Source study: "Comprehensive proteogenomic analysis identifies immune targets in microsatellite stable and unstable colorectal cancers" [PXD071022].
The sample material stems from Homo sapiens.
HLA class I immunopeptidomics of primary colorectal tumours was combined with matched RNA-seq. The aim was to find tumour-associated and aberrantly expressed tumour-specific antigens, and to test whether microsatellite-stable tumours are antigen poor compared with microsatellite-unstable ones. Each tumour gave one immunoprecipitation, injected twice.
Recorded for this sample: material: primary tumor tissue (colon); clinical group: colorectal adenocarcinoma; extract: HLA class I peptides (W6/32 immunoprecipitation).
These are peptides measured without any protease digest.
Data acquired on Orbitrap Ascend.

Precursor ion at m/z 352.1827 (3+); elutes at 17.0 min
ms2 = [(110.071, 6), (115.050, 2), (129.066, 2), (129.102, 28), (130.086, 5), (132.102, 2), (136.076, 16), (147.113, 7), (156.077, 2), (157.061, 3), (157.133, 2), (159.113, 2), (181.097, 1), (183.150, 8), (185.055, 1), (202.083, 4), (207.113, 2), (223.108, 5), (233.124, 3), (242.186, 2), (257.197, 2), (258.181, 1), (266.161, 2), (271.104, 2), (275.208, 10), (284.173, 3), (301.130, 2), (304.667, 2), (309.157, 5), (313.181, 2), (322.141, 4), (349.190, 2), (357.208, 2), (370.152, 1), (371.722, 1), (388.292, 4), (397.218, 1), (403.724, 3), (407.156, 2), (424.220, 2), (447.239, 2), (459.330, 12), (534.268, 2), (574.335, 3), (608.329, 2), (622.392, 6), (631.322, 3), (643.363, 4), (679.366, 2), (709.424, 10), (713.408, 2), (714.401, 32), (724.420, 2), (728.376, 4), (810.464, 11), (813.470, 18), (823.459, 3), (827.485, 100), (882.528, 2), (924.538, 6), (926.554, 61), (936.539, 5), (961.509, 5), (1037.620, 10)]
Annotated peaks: {"y1 +K": 147.11, "y2 +H": 284.17, "y3 +Y": 447.24, "y4 +S": 534.27, "y5 +P": 631.32, "y6 +P": 728.38, "b4": 424.22, "y1-H2O": 129.10, "y1-NH3": 130.09, "y2-H2O": 266.16, "b2-H2O": 181.10, "b3-H2O": 309.16, "H immonium": 110.07, "Y immonium": 136.08}
Match: PTQPPSYHK
Match confidence: probable
Mods: none
Formula: C48H71N13O14
Matched intensity: 19%
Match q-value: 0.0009
From protein: Golgi reassembly-stacking protein 1 (GORASP1, Q9BQQ3)
Protein positions: 203-211
Order not fixed by the main ion series: P1-Q3